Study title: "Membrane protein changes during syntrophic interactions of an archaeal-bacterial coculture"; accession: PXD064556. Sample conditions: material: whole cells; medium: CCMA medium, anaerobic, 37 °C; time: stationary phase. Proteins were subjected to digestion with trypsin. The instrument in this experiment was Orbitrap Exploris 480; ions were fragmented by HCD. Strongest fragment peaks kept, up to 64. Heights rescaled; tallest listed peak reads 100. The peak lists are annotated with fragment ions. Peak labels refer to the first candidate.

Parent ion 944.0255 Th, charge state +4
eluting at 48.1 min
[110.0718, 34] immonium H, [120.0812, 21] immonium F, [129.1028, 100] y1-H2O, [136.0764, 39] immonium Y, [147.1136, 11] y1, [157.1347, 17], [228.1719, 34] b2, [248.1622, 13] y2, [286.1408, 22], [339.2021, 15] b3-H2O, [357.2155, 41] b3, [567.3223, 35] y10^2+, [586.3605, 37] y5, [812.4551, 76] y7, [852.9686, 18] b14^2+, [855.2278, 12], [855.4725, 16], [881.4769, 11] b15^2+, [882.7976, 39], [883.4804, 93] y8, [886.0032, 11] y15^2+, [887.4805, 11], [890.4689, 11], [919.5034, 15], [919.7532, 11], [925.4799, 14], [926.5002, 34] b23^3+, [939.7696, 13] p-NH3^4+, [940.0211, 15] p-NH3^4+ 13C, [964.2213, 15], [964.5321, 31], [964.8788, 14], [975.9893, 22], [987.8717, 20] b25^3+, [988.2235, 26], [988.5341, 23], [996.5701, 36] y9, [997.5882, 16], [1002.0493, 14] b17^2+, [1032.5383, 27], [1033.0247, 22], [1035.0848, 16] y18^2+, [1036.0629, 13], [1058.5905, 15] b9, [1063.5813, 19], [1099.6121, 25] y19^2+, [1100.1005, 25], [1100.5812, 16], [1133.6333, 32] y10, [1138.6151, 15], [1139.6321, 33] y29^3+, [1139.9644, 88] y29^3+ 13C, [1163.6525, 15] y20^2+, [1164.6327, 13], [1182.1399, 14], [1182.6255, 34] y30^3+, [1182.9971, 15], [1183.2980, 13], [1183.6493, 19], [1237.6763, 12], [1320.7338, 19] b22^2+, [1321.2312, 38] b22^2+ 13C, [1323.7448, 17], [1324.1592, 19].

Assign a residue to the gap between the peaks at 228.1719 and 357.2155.
Between the peaks lies a gap of 129.0436, matching glutamate (E), for which the residue mass is 129.0426.

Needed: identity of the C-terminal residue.
Lysine (K)

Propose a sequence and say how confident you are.
#1 VKEPLKSEFELFKEGQILFTYLHLAPEPQLTK - almost certain, 99%